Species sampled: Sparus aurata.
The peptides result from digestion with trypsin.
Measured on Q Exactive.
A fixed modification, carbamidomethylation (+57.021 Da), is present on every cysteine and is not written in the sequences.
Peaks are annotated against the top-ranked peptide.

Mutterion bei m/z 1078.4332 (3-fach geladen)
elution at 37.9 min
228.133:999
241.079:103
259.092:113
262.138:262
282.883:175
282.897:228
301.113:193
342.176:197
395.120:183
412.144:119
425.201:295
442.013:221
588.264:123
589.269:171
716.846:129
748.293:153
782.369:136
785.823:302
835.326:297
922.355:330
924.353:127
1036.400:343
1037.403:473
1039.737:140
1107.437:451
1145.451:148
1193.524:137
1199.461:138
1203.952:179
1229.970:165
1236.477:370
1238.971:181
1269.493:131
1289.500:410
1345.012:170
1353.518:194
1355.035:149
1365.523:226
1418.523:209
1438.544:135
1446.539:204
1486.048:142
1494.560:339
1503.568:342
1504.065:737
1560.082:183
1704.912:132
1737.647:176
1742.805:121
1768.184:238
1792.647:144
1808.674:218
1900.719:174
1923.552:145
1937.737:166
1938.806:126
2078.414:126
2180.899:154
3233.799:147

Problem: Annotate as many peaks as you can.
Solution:
b2+	228.13
EE-H2O internal	241.08
EE internal	259.09
y2+	262.14
NGE internal	301.11
b3+	342.18
y3+	425.20
y4+	588.26
y5+	748.29
y6+	835.33
y7+	922.36
y8+	1036.40
y17++	1037.40
y9+	1107.44
y19++	1145.45
y10+	1236.48
y23-NH3++	1345.01
y23++	1353.52
y11+	1365.52
y25++	1446.54
y12+	1494.56
y26++	1503.57
y26++ M+1	1504.07
y14+	1737.65
y15+	1808.67

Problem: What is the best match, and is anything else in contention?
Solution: {"VQNGEETADSEHQANEEEEANSSCYYDK": "99%"}

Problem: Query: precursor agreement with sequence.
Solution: The theoretical value, m/z 1078.4288, yields a relative error of +4.0 ppm.

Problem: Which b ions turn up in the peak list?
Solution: b2 and b3.